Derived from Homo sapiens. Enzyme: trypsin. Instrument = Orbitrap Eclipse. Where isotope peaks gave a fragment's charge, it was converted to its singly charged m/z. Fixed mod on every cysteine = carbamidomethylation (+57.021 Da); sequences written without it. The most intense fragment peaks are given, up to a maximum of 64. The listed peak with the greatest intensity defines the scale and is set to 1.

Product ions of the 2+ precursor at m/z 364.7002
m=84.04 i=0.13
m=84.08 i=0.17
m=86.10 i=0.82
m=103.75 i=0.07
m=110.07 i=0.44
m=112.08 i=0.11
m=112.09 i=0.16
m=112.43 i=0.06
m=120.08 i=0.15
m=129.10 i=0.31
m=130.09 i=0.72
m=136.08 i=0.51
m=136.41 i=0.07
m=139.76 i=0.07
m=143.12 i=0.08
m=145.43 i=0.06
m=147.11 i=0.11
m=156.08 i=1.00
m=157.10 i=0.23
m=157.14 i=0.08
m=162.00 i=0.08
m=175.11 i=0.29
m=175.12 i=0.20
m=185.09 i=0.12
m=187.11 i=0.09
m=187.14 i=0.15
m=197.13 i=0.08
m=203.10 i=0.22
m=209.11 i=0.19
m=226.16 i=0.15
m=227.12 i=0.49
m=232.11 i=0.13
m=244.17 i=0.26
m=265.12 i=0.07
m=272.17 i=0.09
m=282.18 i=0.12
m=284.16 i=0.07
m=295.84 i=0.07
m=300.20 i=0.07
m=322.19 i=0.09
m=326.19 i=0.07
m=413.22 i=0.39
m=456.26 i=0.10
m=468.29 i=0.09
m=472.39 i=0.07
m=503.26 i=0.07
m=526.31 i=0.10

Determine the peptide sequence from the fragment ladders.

With m/z 364.7002 and charge 2+, the precursor has a neutral mass of 727.386 Da.

y fragments, read from the C-terminus, starting with one water and one proton (19.018):
y1 156.08: +137.06 = H
y2 227.12: +71.04 = A
y3 326.19: +99.07 = V
y4 413.22: +87.03 = S
y5 526.31: +113.09 = L/I
Step from the last y ion to MH+: 202.08 = a gap consistent with A + M, or T + T

From these steps alone: (202.08 Da)LSVAH. L stands for leucine or isoleucine, which have the same mass.

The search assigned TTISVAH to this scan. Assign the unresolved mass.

Gap 202.08 -> TT (202.095)
The peptide's calculated mass is 727.386 Da.

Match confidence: confident, 98%
Identified fragments:
156.08	y1
227.12	y2
326.19	y3
413.22	y4
526.31	y5
203.10	b2
209.11	y2-H2O
185.09	b2-H2O
175.11	a2
187.11	internal SV
282.18	internal ISV-H2O
300.20	internal ISV
86.10	imm L/I
110.07	imm H